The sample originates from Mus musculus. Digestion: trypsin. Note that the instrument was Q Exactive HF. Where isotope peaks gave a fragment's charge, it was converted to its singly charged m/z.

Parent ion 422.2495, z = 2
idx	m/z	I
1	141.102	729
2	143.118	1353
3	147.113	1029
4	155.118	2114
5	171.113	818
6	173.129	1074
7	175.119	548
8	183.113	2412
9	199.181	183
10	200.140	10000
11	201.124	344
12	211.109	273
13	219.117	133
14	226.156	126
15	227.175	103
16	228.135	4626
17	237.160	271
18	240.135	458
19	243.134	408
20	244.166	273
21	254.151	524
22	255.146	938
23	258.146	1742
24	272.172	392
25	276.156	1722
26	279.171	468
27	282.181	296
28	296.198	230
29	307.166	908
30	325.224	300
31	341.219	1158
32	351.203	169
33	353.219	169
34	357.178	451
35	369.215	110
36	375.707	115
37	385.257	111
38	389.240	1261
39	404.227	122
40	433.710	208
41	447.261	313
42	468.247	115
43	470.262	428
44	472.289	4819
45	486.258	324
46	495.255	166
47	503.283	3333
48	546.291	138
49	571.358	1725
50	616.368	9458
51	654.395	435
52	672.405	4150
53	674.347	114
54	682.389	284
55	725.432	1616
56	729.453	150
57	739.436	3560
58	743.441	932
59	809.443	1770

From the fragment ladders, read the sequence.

Precursor m/z 422.2495 at 2+ works out to 842.484 Da neutral mass.

y ions, from the C-terminus, starting at water plus a proton (19.018):
y1 147.113: +128.095 = K
y2 276.156: +129.043 = E
y3 389.240: +113.084 = L/I
y4 503.283: +114.043 = N
y5 616.368: +113.085 = L/I
y6 729.453: +113.085 = L/I
End of the y ladder to MH+: 114.04 = N

Here is the b series, read from the N-terminus and starting from a proton (1.007):
b2 228.135: +227.128 = possibly A + R, or L/I + N, or Q + V
b3 341.219: +113.084 = L/I

Peptide: NILNIEK | calculated mass: 842.486 Da. The steps do not tell L from I, so the letters chosen there are not shown by the ladders.

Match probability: 99%
Peak assignments: y1+ 147.113 | int IL-CO 199.181 | a2+ 200.140 | b2-NH3+ 211.109 | int IL 227.175 | b2+ 228.135 | int IE 243.134 | y2-H2O+ 258.146 | y2+ 276.156 | b3+ 341.219 | int NIE 357.178 | y3+ 389.240 | int LNIE 470.262 | y4-NH3+ 486.258 | y4+ 503.283 | y5+ 616.368 | y6+ 729.453